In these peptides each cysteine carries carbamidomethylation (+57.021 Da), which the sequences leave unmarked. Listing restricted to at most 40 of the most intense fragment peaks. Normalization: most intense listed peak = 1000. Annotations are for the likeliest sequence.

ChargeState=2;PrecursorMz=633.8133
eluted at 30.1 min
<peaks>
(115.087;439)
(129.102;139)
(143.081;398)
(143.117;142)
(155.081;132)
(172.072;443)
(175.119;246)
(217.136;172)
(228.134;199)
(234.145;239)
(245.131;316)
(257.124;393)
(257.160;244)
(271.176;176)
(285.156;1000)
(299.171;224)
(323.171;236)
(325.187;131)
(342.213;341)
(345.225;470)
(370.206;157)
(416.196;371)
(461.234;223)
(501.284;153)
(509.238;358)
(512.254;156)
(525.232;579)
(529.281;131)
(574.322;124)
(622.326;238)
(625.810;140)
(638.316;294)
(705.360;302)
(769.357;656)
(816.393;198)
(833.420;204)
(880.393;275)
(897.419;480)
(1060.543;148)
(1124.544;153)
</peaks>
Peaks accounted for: 234.145 = y2, 525.232 = y5, 638.316 = y6, 769.357 = y7, 897.419 = y8, 1124.544 = y11, 143.081 = b2, 257.124 = b4, 370.206 = b5, 129.102 = y1-18, 461.234 = y5-64, 574.322 = y6-64, 705.360 = y7-64, 833.420 = y8-64, 880.393 = y8-17, 1060.543 = y11-64, 115.087 = a2, 342.213 = a5, 228.134 = GGL internal, 299.171 = GLQ internal
Proposed peptide: AAGGLQMIGSM(+15.99)SK
Confidence: fair
Competing matches: AAGGLQM(+15.99)IGSMSK (speculative)
The fragments leave the site open.
Protein match: Alanine--glyoxylate aminotransferase (AGXT, P21549)
Position in protein: 39-51
Measured neutral mass: 1265.612 Da

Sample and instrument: This one is from Homo sapiens. Fragmentation: HCD.